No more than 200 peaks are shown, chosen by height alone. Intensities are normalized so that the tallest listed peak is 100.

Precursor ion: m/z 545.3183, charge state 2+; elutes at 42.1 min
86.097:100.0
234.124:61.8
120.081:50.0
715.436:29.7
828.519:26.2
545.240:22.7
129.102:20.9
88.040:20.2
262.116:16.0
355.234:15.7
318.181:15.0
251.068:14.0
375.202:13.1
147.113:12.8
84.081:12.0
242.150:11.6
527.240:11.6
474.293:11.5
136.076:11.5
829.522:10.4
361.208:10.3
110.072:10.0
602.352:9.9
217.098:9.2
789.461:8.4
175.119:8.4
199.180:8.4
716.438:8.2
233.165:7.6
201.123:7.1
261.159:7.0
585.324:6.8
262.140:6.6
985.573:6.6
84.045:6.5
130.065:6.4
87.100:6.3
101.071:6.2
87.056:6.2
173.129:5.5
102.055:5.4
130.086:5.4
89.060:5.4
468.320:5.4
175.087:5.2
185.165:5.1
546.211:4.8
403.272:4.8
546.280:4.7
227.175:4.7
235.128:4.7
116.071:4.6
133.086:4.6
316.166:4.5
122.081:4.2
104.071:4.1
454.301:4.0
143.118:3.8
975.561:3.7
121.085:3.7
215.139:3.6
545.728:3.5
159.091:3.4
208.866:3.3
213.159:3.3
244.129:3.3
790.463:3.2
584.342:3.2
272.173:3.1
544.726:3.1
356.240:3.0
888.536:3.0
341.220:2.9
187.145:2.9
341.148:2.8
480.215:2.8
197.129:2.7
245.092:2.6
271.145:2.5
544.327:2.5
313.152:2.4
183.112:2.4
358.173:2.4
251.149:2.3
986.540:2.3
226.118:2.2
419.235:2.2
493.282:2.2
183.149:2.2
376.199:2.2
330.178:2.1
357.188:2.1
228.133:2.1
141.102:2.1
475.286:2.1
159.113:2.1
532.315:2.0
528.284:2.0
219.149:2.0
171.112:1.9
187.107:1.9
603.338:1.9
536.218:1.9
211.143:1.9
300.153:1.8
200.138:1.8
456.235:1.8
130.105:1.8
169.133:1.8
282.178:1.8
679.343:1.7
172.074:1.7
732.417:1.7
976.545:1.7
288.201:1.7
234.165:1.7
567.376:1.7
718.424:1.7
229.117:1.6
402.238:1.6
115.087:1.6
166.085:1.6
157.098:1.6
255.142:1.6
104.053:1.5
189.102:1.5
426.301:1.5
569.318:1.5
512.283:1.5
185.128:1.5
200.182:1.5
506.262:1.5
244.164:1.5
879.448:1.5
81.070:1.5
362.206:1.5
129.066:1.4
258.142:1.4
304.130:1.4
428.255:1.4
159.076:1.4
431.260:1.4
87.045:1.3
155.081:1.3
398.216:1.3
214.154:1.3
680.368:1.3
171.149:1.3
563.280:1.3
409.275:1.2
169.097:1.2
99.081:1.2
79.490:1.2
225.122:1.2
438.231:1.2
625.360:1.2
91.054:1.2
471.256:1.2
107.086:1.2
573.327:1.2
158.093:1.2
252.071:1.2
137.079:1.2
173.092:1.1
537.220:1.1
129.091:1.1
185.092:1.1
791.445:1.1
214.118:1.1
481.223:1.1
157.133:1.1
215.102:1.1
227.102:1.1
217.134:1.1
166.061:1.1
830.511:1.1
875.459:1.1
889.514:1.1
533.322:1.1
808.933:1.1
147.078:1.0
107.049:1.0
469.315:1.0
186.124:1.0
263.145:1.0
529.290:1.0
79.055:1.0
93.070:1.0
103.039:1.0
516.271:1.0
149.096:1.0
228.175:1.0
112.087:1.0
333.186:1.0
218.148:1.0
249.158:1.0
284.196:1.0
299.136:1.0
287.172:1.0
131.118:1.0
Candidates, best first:
  NFLLQLVDK (99%)
Mods: none
Calculated monoisotopic mass: 1088.6230 Da
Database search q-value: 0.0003
Neutral mass: 1088.622 Da
Fragment assignments:
147.11  y1
262.14  y2
361.21  y3
474.29  y4
602.35  y5
715.44  y6
828.52  y7
262.12  b2
375.20  b3
129.10  y1-18
130.09  y1-17
244.13  y2-18
584.34  y5-18
585.32  y5-17
245.09  b2-17
358.17  b3-17
471.26  b4-17
87.06  a1
234.12  a2
185.17  int LV-28
187.11  int VD-28
199.18  int LL-28
213.16  int LV
214.15  int LQ-28
215.10  int VD
227.18  int LL
233.17  int FL-28
242.15  int LQ
261.16  int FL
341.22  int QLV
355.23  int LLQ
454.30  int LQLV
468.32  int LLQL
84.05  imm Q-17
84.08  imm K-17
86.10  imm L/I
88.04  imm D
101.07  imm Q
120.08  imm F
87.10  imm L/I+i
121.09  imm F+i
130.11  y1-18+i
200.18  int LL-28+i
235.13  a2+i
263.15  y2+i
356.24  int LLQ+i
716.44  y6+i
829.52  y7+i

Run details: Organism: Pocillopora acuta. Experimental condition: material: whole larvae (pool of 10); time: stage 4 settler. Enzyme used for proteolysis: trypsin. Peptides were fragmented with HCD and the spectra were recorded on Q Exactive HF.